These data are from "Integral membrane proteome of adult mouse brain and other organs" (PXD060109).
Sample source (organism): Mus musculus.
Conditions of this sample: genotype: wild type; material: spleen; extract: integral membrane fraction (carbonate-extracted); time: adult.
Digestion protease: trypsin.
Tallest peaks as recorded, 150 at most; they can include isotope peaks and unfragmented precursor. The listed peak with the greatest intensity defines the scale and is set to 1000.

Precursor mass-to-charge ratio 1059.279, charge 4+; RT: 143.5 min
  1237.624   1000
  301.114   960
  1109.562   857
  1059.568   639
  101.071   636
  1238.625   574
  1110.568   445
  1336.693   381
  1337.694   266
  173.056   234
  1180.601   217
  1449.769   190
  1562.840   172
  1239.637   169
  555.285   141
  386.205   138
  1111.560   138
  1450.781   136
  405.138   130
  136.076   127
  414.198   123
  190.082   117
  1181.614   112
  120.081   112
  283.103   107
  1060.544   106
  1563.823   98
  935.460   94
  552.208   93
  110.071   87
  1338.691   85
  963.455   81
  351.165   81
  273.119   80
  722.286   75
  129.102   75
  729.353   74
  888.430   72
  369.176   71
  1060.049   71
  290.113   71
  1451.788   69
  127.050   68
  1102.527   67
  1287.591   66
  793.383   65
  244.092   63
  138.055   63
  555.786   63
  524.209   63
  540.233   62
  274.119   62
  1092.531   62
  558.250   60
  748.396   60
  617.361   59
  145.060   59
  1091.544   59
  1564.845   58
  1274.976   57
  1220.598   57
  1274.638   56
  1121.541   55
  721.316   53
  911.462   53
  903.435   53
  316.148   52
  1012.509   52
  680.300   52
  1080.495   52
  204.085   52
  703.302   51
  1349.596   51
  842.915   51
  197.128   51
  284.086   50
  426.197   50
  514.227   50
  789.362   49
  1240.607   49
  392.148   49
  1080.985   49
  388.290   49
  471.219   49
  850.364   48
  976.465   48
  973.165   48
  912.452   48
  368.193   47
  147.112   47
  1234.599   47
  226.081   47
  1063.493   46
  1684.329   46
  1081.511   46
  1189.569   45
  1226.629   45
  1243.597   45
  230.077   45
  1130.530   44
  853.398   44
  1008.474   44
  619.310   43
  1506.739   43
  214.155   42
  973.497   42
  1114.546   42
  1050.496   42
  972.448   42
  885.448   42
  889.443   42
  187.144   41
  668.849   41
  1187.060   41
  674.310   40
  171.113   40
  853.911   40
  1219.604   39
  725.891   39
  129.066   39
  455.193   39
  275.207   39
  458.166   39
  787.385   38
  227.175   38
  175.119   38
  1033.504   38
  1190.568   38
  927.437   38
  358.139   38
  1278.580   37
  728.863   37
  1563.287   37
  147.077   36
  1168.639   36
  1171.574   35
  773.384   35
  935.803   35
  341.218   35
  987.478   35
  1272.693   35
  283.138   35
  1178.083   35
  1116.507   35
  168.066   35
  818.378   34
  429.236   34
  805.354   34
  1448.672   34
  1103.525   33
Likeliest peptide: GDQIGSYFGSVLC[Carbamidomethyl]SVDVDKDTITDVLLVGAPTYMNDLKK (90%)
Modifications: carbamidomethylation on C13; Calculated mass: 4233.0861 Da; Backbone bonds with an ion: 19 of 38; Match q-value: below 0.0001; Source protein: Integrin alpha-2 (Itga2, Q62469); Organism: Mus musculus; Observed mass: 4233.087 Da; Stretches of unproven order: G1-D2, F8-V25, N35-D36
Marked peaks:
y_1 147.112
y_2 275.207
y_3 388.290
y_5 617.361
y_6 748.396
y_7 911.462
y_8 1012.509
y_9 1109.562
y_9²⁺ 555.285
y_10 1180.601
y_11 1237.624
y_11²⁺ 619.310
y_12 1336.693
y_12²⁺ 668.849
y_13 1449.769
y_14 1562.840
b_2 173.056
b_3 301.114
b_4 414.198
b_5 471.219
b_6 558.250
b_7 721.316
y_1-H2O 129.102
y_9-H2O 1091.544
y_9-NH3 1092.531
y_11-H2O 1219.604
y_11-NH3 1220.598
b_3-H2O 283.103
b_3-NH3 284.086
b_6-H2O 540.233
b_7-H2O 703.302
b_8-H2O 850.364
b_24-NH3²⁺ 1278.580
a_2 145.060
a_3 273.119
a_4 386.205
internal GA 129.066
internal IG 171.113
internal LL 227.175
internal ND 230.077
internal DQ 244.092
internal LC[Carbamidomethyl] 274.119
internal TDV 316.148
internal LVGA 341.218
internal ITDV 429.236
internal GSYF 455.193
imm. Q 101.071
imm. F 120.081
imm. Y 136.076
y_9²⁺+i 555.786
y_9+i 1110.568
y_10+i 1181.614
y_11+i 1238.625
y_11+2i 1239.637
y_12+i 1337.694
y_12+2i 1338.691
y_13+i 1450.781
y_13+2i 1451.788